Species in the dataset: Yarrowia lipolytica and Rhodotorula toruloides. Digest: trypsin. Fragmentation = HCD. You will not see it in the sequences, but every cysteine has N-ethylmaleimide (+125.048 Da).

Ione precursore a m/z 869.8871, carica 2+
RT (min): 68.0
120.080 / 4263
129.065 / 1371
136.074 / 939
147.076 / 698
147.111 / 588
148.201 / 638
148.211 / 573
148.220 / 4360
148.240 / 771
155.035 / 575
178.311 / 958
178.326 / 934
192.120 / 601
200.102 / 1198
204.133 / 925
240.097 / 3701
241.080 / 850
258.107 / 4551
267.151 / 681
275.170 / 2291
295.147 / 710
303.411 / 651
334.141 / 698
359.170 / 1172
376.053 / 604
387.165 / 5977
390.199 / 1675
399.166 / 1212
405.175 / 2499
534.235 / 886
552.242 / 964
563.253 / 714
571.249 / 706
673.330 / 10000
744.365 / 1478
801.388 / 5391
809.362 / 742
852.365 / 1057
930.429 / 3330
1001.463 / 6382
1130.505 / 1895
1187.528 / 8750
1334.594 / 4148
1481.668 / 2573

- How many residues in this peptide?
  16 amino acid residues.

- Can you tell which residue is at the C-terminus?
  It is lysine (K).

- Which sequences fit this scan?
  EQFFGEAEGAPWDAGK (confidence 0.99)

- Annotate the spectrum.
  147.11 -> y1, 204.13 -> y2, 275.17 -> y3, 390.20 -> y4, 673.33 -> y6, 744.37 -> y7, 801.39 -> y8, 930.43 -> y9, 1001.46 -> y10, 1130.51 -> y11, 1187.53 -> y12, 1334.59 -> y13, 1481.67 -> y14, 258.11 -> b2, 405.18 -> b3, 552.24 -> b4, 240.10 -> b2-H2O, 241.08 -> b2-NH3, 387.17 -> b3-H2O, 534.24 -> b4-H2O, 129.07 -> int(GA), 399.17 -> int(PWD), 120.08 -> imm. F

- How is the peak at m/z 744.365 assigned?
  The ion observed at m/z 744.365 is y7. It represents the last 7 residues (APWDAGK), charge 1+.